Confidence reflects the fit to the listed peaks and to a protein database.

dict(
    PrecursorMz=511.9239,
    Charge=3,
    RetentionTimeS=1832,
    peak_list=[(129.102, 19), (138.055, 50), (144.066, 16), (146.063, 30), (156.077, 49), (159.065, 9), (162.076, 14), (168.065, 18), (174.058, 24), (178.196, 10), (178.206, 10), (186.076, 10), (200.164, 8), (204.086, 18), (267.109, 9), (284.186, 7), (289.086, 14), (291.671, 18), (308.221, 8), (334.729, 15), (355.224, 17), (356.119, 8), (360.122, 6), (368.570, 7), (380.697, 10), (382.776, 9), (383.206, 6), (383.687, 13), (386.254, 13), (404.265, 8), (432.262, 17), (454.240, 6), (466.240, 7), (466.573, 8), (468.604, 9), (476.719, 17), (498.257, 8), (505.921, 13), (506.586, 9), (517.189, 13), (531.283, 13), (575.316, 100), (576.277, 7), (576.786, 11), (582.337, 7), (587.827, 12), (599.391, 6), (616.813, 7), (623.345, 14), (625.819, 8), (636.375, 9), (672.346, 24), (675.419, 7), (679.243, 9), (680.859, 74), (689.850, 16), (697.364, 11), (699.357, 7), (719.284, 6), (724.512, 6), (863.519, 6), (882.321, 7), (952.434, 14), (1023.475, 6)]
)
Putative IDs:
1. (ac)-MDALRHADAKVQH, 0.99
Mods: acetylation on the N-terminus
Calculated mass: 1532.7518 Da
Mass error: -1.3 ppm
Bonds covered: 11 of 12
Precursor neutral mass: 1532.750 Da
Peak annotations: y12++ at 680.859; y1 at 156.077; a1 at 146.063; b1 at 174.058; y12-NH3++ at 672.346; y5++ at 291.671; b8++ at 476.719; b12++ at 689.850; y11++ at 623.345; b8 at 952.434; b2 at 289.086; precursor-H2O+++ at 505.921; b6++ at 383.687; y9++ at 531.283; y10++ at 587.827; y6 at 697.364; y2-NH3 at 267.109; b11++ at 625.819; y5 at 582.337; b11-H2O++ at 616.813; b3 at 360.122; b9 at 1023.475; y3 at 383.206; y12+++ at 454.240

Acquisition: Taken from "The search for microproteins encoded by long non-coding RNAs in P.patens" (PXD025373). The biological material was derived from Physcomitrium patens. Conditions of this sample: material: gametophore; extract: endogenous peptides. The peptides went into the measurement without being digested by a protease. Setup: Q Exactive HF, HCD.